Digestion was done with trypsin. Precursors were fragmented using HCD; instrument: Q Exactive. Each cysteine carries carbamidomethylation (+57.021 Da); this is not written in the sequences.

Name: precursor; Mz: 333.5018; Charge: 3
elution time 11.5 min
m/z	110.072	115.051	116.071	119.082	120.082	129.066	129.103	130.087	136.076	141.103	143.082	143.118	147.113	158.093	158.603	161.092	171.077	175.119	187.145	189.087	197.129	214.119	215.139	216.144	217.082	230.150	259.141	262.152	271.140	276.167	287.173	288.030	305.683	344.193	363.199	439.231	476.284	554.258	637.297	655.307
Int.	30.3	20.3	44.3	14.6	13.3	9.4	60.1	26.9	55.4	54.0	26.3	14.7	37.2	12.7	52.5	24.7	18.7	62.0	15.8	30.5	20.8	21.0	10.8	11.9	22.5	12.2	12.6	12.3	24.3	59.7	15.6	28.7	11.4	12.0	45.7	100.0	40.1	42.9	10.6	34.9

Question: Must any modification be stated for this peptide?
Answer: Modified: yes (a diglycine remnant of ubiquitin on K2).

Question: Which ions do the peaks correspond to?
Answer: y1+ +R (175.119), y2+ +T (276.167), y3+ +Y (439.231), y4+ +D (554.258), y5+ +T (655.307), b2+ +TK(gg) (344.193), y1-NH3+ (158.093), y2-NH3+ (259.141), y5-H2O+ (637.297), b3-H2O++ (214.119), immonium Y (136.076)

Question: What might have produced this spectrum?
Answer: TK(gg)TDYTR
Confidence: secure, 99%
Alternative assignments: none

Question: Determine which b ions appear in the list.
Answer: b2.

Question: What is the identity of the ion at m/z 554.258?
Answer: The annotation at m/z 554.258 is y4+, which stands for the last 4 residues (DYTR), charge 1+.

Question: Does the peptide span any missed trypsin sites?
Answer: No missed sites.